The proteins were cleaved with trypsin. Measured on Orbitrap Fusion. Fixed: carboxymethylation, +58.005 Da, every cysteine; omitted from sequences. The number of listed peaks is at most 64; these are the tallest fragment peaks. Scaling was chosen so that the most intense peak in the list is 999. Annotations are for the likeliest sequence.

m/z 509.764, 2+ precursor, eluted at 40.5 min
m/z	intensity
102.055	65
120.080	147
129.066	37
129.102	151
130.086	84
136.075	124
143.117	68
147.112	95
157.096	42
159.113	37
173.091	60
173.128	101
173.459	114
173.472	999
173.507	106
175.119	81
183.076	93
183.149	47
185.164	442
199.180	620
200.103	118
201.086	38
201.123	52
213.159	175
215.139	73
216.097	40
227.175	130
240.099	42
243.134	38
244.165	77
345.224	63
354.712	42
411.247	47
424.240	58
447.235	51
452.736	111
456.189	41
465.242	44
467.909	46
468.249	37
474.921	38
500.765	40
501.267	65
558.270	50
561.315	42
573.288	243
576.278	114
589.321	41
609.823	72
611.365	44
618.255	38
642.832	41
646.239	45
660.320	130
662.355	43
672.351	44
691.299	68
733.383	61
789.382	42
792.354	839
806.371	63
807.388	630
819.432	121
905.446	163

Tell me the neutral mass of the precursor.
Subtract 1.00728 from the m/z and multiply the result by 2: 1017.513 Da.

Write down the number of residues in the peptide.
Residue count: 8.

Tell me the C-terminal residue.
Residue: lysine (K).

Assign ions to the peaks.
147.112 = y1 +K, 447.235 = y3 +NW, 576.278 = y4 +E, 691.299 = y5 +D, 792.354 = y6 +T, 905.446 = y7 +I, 227.175 = b2 +II, 129.102 = y1-H2O, 130.086 = y1-NH3, 558.270 = y4-H2O, 199.180 = a2, 500.765 = p-H2O^2, 102.055 = E immonium

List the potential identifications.
IITDENWK
Confidence: near certain, 99%

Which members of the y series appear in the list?
y1, y3, y4, y5, y6 and y7.

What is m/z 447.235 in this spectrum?
m/z 447.235: y3, the last 3 residues (NWK), charge 1+.